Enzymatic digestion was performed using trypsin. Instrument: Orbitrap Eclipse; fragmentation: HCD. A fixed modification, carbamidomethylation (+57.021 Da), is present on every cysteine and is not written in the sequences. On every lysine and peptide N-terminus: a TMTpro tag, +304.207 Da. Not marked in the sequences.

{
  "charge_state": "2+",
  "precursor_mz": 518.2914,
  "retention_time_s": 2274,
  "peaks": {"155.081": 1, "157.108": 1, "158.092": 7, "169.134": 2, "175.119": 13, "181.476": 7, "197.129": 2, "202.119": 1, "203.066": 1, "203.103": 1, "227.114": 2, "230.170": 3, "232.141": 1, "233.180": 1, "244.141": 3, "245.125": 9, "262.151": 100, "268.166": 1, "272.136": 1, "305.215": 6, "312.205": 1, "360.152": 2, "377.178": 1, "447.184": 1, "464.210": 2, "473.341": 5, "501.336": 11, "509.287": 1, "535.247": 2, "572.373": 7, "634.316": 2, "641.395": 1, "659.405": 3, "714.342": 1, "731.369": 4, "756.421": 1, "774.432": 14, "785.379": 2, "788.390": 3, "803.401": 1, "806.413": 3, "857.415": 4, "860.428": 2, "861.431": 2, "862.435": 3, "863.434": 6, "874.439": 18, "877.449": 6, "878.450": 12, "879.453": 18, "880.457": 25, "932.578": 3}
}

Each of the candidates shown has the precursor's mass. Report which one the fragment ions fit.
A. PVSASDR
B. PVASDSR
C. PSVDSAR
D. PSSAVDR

Result: B, PVASDSR. Matched b and y ions per candidate: 6 for A, 10 for B, 2 for C and 2 for D.

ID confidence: very strong
Fragment ions:
- 157.108: y1-H2O
- 158.092: y1-NH3
- 175.119: y1
- 203.066: internal SD
- 244.141: y2-H2O
- 245.125: y2-NH3
- 262.151: y2
- 305.215: intact tag
- 360.152: y3-NH3
- 377.178: y3
- 447.184: y4-NH3
- 464.210: y4
- 473.341: a2
- 501.336: b2
- 509.287: p-H2O++
- 535.247: y5
- 572.373: b3
- 634.316: y6
- 641.395: b4-H2O
- 659.405: b4
- 756.421: b5-H2O
- 774.432: b5